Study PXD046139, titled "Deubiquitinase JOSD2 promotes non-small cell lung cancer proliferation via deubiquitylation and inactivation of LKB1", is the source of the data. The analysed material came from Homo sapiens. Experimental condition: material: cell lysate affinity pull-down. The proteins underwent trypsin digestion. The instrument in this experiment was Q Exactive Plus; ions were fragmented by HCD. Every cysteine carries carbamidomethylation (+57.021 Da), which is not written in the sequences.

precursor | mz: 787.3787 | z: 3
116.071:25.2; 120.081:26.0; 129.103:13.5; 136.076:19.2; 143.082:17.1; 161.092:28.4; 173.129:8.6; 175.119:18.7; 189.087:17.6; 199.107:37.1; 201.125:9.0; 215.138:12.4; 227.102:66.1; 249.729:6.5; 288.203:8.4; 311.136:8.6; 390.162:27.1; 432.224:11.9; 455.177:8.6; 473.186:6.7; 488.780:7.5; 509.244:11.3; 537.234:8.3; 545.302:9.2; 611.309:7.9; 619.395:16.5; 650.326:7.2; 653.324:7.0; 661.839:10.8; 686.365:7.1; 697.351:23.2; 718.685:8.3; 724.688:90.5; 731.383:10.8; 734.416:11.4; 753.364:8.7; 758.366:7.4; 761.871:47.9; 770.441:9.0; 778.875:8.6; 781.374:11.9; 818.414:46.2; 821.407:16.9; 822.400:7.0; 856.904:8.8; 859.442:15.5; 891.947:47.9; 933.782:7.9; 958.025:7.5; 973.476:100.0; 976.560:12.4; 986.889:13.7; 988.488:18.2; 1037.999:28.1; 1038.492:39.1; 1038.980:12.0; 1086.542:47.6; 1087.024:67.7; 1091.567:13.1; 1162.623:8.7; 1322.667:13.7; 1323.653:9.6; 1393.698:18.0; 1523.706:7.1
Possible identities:
1. STPEYFLEACADNKDFAILR [confident]
Modifications: only the fixed ones
Chemical formula: C105H158N26O34S
Bonds covered: 15 of 19
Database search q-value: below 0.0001
Residues the ladder does not order: A11-D12, N13-K14, F16-I18
Peak assignments:
116.071:25.2 "?"; 120.081:26.0 "imm. F"; 129.103:13.5 "?"; 136.076:19.2 "imm. Y"; 143.082:17.1 "?"; 161.092:28.4 "a2"; 173.129:8.6 "?"; 175.119:18.7 "y1"; 189.087:17.6 "b2"; 199.107:37.1 "int(TP)"; 201.125:9.0 "?"; 215.138:12.4 "?"; 227.102:66.1 "int(PE)"; 249.729:6.5 "?"; 288.203:8.4 "y2"; 311.136:8.6 "?"; 390.162:27.1 "?"; 432.224:11.9 "?"; 455.177:8.6 "?"; 473.186:6.7 "?"; 488.780:7.5 "y8^2+"; 509.244:11.3 "?"; 537.234:8.3 "int(PEYF)"; 545.302:9.2 "?"; 611.309:7.9 "?"; 619.395:16.5 "y5"; 650.326:7.2 "?"; 653.324:7.0 "y11-NH3^2+"; 661.839:10.8 "y11^2+"; 686.365:7.1 "?"; 697.351:23.2 "y12^2+"; 718.685:8.3 "?"; 724.688:90.5 "y18^3+"; 731.383:10.8 "?"; 734.416:11.4 "y6"; 753.364:8.7 "y13-NH3^2+"; 758.366:7.4 "y19^3+"; 761.871:47.9 "y13^2+"; 770.441:9.0 "?"; 778.875:8.6 "?"; 781.374:11.9 "p-H2O^3+"; 818.414:46.2 "y14^2+"; 821.407:16.9 "?"; 822.400:7.0 "?"; 856.904:8.8 "?"; 859.442:15.5 "?"; 891.947:47.9 "y15^2+"; 933.782:7.9 "?"; 958.025:7.5 "?"; 973.476:100.0 "y16^2+"; 976.560:12.4 "y8"; 986.889:13.7 "?"; 988.488:18.2 "?"; 1037.999:28.1 "y17^2+"; 1038.492:39.1 "b9"; 1038.980:12.0 "?"; 1086.542:47.6 "y18^2+"; 1087.024:67.7 "?"; 1091.567:13.1 "?"; 1162.623:8.7 "y10"; 1322.667:13.7 "y11"; 1323.653:9.6 "?"; 1393.698:18.0 "y12"; 1523.706:7.1 "?"